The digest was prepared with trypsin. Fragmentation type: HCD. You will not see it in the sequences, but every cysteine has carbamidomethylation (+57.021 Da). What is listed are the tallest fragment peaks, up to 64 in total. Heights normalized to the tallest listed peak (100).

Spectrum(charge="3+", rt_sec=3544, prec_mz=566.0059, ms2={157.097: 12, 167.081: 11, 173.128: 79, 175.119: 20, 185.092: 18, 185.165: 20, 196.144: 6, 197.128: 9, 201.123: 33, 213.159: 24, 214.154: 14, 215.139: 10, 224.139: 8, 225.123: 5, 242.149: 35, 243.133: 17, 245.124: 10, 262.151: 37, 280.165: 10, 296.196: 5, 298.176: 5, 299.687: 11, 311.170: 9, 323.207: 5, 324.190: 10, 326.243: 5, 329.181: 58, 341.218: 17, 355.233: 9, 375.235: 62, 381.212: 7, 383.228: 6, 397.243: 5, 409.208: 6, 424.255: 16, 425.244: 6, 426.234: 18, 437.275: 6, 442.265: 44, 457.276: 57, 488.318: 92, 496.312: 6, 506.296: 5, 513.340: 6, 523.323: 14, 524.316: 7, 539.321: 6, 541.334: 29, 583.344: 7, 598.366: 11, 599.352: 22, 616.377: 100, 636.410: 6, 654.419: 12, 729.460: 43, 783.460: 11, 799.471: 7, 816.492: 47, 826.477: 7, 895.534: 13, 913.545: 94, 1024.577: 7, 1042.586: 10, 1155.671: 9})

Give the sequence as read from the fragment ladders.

The neutral mass is 1694.996 Da for the 3+ precursor at m/z 566.0059.

The y series goes from the C-terminus, and its starting value is water plus a proton (19.018):
y1 175.119: +156.101 = R
y2 262.151: +87.032 = S
y3 375.235: +113.084 = L/I
y4 488.318: +113.083 = L/I
y5 616.377: +128.059 = Q
y6 729.460: +113.083 = L/I
y7 816.492: +87.032 = S
y8 913.545: +97.053 = P
y9 1042.586: +129.041 = E
y10 1155.671: +113.085 = L/I
From the end of the y ladder to the whole peptide (MH+): 540.33 = an open gap

b-ion ladder, read starting at the N-terminus, from a single proton (1.007):
b2 201.123: +200.116 = a gap consistent with L/I + S, or T + V
b3 329.181: +128.058 = Q
b4 442.265: +113.084 = L/I
b5 541.334: +99.069 = V
b6 654.419: +113.085 = L/I
b7 783.460: +129.041 = E

Together the steps give [gap 200.116]QLVLEPSLQLLSR, with each open stretch written as its mass. Any L could be I.

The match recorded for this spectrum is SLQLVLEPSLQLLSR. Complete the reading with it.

200.116 Da is SL, whose residues add up to 200.116.
Peptide mass: 1694.993 Da (calculated).

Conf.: firm, 99%
Peaks accounted for: [(157.097, "internal-PS-CO"), (167.081, "internal-PS-H2O"), (173.128, "a2"), (175.119, "y1"), (185.092, "internal-PS"), (185.165, "internal-LV-CO"), (201.123, "b2"), (213.159, "internal-LV"), (214.154, "internal-LQ-CO"), (215.139, "internal-LE-CO"), (225.123, "internal-LE-H2O"), (242.149, "internal-LQ"), (243.133, "internal-LE"), (245.124, "y2-NH3"), (262.151, "y2"), (280.165, "internal-PSL-H2O"), (298.176, "internal-PSL"), (299.687, "y5-H2O++"), (311.170, "b3-H2O"), (326.243, "internal-LVL"), (329.181, "b3"), (341.218, "internal-QLV"), (355.233, "internal-LQL"), (375.235, "y3"), (424.255, "b4-H2O"), (426.234, "internal-PSLQ"), (442.265, "b4"), (457.276, "y8++"), (488.318, "y4"), (513.340, "a5"), (523.323, "b5-H2O"), (539.321, "internal-PSLQL"), (541.334, "b5"), (598.366, "y5-H2O"), (599.352, "y5-NH3"), (616.377, "y5"), (636.410, "b6-H2O"), (654.419, "b6"), (729.460, "y6"), (783.460, "b7"), (799.471, "y7-NH3"), (816.492, "y7"), (895.534, "y8-H2O"), (913.545, "y8"), (1024.577, "y9-H2O"), (1042.586, "y9"), (1155.671, "y10")]